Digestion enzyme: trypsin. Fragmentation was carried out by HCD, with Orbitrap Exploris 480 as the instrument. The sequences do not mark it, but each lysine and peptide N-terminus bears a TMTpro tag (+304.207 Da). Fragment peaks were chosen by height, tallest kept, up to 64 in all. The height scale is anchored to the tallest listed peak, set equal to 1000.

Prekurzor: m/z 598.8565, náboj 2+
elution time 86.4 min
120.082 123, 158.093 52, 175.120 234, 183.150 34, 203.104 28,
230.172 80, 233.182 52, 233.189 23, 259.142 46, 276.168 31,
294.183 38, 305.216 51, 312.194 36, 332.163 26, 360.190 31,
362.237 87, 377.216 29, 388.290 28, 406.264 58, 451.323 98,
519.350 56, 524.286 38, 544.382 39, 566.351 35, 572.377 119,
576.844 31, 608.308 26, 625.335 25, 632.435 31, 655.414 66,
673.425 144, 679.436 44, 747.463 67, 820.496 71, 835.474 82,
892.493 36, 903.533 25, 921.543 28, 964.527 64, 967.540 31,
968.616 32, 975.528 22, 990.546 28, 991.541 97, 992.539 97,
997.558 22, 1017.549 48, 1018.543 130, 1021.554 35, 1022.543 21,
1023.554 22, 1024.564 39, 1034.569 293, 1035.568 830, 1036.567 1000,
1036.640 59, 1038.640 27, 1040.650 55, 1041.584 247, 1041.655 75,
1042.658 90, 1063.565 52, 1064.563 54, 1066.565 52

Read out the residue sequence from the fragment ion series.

With a charge of 2+, the precursor at m/z 598.8565 amounts to 1195.698 Da as a neutral molecule.

y ions: C-terminus first, starting mass water plus a proton (19.018):
y1 175.120: +156.102 = R
y2 276.168: +101.048 = T
y3 377.216: +101.048 = T
y4 524.286: +147.070 = F
y5 625.335: +101.049 = T
y7 835.474: +210.139 = a gap consistent with L/I + P
Gap between the last y ion and the whole peptide (MH+): 361.23 = G with the terminal +304.21

b ladder, read from the N-terminal end, beginning with a proton (1.007):
b1 362.237: +361.230 = G with the terminal +304.21
b3 572.377: +210.140 = a gap consistent with L/I + P
b4 673.425: +101.048 = T
b5 820.496: +147.071 = F
b6 921.543: +101.047 = T
MH+ less water exceeds the last b ion by 257.15, corresponding to a gap consistent with R + T

What the steps support is G{210.140}TFTTR; they leave the rest open.

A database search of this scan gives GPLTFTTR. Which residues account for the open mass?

210.140 Da is PL, whose residues add up to 210.137.
Whole peptide: calculated 1195.689 Da, measured 1195.698.

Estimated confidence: high, 99%
Ion assignments: y1 175.12 | b4 673.43 | imm F 120.08 | b3 572.38 | b1 362.24 | y7 835.47 | b5 820.50 | b4-H2O 655.41 | y1-NH3 158.09 | intact tag 305.22 | y2-NH3 259.14 | a3 544.38 | y4 524.29 | int PLT-H2O 294.18 | int PLT 312.19 | y3-NH3 360.19 | y2 276.17 | y3 377.22 | b6 921.54 | y5-NH3 608.31 | y5 625.34 | b6-H2O 903.53